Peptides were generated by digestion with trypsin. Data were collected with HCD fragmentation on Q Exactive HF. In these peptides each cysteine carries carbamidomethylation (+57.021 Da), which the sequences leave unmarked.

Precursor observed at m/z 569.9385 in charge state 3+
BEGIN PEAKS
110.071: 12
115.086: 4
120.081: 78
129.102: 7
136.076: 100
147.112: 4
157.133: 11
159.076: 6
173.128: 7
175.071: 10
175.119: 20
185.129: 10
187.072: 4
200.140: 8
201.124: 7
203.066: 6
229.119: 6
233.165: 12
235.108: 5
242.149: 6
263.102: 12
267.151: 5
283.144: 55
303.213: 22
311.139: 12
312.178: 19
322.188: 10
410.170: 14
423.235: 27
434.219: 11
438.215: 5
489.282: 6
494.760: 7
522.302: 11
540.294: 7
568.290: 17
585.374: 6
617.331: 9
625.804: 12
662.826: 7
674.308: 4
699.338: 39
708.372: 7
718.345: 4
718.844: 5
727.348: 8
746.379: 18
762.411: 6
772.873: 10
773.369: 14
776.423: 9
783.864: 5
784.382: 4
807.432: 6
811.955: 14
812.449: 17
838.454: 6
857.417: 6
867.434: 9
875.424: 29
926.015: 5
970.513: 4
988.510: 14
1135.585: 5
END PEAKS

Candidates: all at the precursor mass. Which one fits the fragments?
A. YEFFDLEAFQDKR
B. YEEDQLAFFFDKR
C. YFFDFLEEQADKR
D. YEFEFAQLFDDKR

The answer is C. For the b and y ions, the match counts are 3 for A, 3 for B, 15 for C and 3 for D.

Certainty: 99%
What each peak is: [(120.081, "imm F"), (136.076, "imm Y"), (159.076, "internal AD-28"), (175.119, "y_1"), (187.072, "internal AD"), (235.108, "internal FD-28"), (263.102, "internal FD"), (283.144, "a_2"), (303.213, "y_2"), (311.139, "b_2"), (410.170, "internal FFD"), (438.215, "y_7^2+"), (489.282, "y_4"), (494.760, "y_8^2+"), (568.290, "y_9^2+"), (617.331, "y_5"), (625.804, "y_10^2+"), (699.338, "y_11^2+"), (746.379, "y_6"), (772.873, "y_12^2+"), (773.369, "y_12^2+ 13C"), (857.417, "y_7-18"), (875.424, "y_7"), (988.510, "y_8"), (1135.585, "y_9")]